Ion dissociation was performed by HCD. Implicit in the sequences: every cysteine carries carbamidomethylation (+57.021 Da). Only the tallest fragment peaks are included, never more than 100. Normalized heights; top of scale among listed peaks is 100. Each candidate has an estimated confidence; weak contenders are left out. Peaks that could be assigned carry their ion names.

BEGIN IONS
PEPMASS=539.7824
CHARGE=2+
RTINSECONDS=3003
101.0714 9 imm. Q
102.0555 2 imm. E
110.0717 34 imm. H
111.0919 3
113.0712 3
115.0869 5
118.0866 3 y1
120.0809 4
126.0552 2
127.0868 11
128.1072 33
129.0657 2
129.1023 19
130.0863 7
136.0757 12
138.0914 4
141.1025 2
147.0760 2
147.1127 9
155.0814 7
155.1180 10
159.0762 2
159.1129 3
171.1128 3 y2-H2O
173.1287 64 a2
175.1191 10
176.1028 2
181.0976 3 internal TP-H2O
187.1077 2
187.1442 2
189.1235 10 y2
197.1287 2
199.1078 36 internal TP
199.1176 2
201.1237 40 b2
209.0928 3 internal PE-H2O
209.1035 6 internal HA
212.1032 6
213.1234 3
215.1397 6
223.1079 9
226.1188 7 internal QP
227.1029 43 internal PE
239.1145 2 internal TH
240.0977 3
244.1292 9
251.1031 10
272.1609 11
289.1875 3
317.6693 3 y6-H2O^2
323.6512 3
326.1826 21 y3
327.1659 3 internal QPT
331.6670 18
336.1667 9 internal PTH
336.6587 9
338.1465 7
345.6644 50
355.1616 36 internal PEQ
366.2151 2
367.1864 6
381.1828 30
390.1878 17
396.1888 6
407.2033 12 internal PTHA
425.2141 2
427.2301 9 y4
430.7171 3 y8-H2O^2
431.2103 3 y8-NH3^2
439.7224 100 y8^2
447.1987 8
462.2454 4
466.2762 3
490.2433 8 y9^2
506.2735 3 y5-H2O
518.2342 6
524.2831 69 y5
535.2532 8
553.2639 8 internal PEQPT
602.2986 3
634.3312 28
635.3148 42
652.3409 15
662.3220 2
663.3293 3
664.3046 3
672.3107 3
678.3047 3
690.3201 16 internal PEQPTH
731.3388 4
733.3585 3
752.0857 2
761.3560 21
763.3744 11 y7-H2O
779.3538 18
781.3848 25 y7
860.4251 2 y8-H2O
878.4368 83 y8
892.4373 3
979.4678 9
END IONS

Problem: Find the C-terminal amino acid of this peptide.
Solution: Valine, written V.

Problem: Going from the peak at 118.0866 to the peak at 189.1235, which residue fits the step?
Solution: Between the peaks lies a gap of 71.0369, matching alanine (A), for which the residue mass is 71.0371.

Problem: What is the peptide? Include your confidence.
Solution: VTPEQPTHAV, probability 0.99

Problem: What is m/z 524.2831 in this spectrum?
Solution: The peak at m/z 524.2831 comes from y5, that is, the last 5 residues (PTHAV), charge 1+.

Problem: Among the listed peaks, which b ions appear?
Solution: b2.

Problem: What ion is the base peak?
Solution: The signal at m/z 439.7224 is annotated y8^2: the last 8 residues (PEQPTHAV), charge 2+.